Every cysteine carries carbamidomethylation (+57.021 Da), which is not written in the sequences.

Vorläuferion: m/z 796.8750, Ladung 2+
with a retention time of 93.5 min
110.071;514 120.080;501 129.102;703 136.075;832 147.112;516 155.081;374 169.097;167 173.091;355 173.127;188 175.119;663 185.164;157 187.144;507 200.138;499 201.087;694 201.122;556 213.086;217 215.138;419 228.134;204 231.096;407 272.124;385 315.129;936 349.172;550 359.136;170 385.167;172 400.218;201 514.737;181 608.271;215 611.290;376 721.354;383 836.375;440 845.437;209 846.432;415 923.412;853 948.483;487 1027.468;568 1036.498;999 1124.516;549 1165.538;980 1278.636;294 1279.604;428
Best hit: AENLELSDLCVSDK
Conf.: high
PTMs: only the fixed ones | Formula: C65H109N17O27S | Theoretical neutral mass: 1591.7400 Da | Mass error: -2.8 ppm | Bonds covered: 10 of 13 | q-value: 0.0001 | Source protein: EH domain-binding protein 1 (Ehbp1, Q69ZW3) | Order not shown by the fragments: A1-E2, C10-V11, S12-D13
Assignments: 147.112 -> y1, 349.172 -> y3, 608.271 -> y5, 721.354 -> y6, 836.375 -> y7, 923.412 -> y8, 1036.498 -> y9, 1165.538 -> y10, 201.087 -> b2, 315.129 -> b3, 129.102 -> y1-18, 173.091 -> a2

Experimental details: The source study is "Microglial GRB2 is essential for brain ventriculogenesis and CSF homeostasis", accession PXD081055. organism=Mus musculus. Recorded for this sample: material: whole brain; genotype: wild type (Grb2 fl/fl control). Digested with trypsin. Note that the data were acquired on Q Exactive Plus with HCD fragmentation.